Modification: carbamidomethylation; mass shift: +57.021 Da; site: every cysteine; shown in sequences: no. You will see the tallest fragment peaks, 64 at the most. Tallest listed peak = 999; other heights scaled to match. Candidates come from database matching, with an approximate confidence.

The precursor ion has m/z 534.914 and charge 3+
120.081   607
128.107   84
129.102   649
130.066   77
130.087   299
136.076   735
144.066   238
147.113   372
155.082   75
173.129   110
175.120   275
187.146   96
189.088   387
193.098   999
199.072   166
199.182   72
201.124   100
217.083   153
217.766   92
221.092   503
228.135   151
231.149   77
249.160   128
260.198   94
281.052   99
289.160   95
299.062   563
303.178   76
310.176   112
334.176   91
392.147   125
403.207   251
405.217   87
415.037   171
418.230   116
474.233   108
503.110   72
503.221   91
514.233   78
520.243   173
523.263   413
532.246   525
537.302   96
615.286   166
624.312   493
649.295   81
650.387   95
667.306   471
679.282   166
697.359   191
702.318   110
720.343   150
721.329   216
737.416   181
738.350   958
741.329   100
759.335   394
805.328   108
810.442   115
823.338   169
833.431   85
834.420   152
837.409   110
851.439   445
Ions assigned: {"175.12": "y1 +R", "289.16": "y2 +N", "403.21": "y3 +N", "532.25": "y4 +E", "679.28": "y5 +M[Oxidation]", "823.34": "y7 +GS", "405.22": "b3 +KFE", "520.24": "b4 +D", "667.31": "b5 +F", "837.41": "b7 +LG", "514.23": "y4-18", "615.29": "y5-64", "702.32": "y6-64", "759.34": "y7-64", "805.33": "y7-18", "503.22": "b4-17", "649.30": "b5-18", "392.15": "internal-FED", "120.08": "F immonium"}
Rank 1: KFEDFLGSM[Oxidation]ENNR
Confidence: 99%
Lower-ranked matches: n/a
Explained intensity: 28% | Cleavages seen: 10 of 12 | Source protein: Spectrin beta chain, erythrocytic (SPTB, P11277) | Location: 1209-1221 | Taxon: Homo sapiens | Stretches of unproven order: K1-E3

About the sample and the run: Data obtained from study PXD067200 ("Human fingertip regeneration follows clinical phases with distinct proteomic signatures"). The sample is from Homo sapiens. Sample details: material: wound fluid; clinical group: fingertip amputation wound; treatment: silicone finger cap. The digestion used trypsin. Instrument: Q Exactive HF.